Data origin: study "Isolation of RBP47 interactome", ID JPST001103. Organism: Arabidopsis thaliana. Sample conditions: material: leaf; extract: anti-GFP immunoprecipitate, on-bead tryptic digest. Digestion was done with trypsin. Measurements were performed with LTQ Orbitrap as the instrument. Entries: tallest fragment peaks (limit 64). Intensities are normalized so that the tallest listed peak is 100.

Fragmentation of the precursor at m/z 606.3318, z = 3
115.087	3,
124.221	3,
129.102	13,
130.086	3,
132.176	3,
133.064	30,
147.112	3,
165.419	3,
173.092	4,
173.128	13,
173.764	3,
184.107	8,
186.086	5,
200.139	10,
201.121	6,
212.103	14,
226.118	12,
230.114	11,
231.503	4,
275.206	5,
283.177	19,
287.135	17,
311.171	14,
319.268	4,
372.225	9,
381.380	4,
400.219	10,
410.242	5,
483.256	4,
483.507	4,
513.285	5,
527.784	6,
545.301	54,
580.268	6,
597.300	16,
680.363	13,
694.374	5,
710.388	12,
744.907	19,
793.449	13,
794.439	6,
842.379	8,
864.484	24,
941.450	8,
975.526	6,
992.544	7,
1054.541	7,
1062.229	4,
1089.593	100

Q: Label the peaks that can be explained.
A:
y1	147.112
y2	275.206
y5	680.363
y6	793.449
y7	864.484
y8	992.544
y9	1089.593
y9++	545.301
y12++	694.374
y13++	744.907
y14++	794.439
b3	230.114
y1-H2O	129.102
y1-NH3	130.086
y8-NH3	975.526
b3-H2O	212.103
b4-H2O	311.171
b6-H2O	483.256
b7-H2O	597.300
b8-H2O	710.388
int. TA	173.092
int. AN	186.086
int. PQ	226.118
int. TAN	287.135
int. TANI	400.219
int. IPQA	410.242

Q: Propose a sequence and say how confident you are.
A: AGTVTANIPQAIEEFKK (0.99)

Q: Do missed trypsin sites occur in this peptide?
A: 1 skipped, after K16.

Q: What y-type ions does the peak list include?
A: y1, y2, y5, y6, y7, y8, y9, y12, y13 and y14.

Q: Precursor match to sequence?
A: The computed m/z is 606.3316; the error is therefore +0.3 ppm.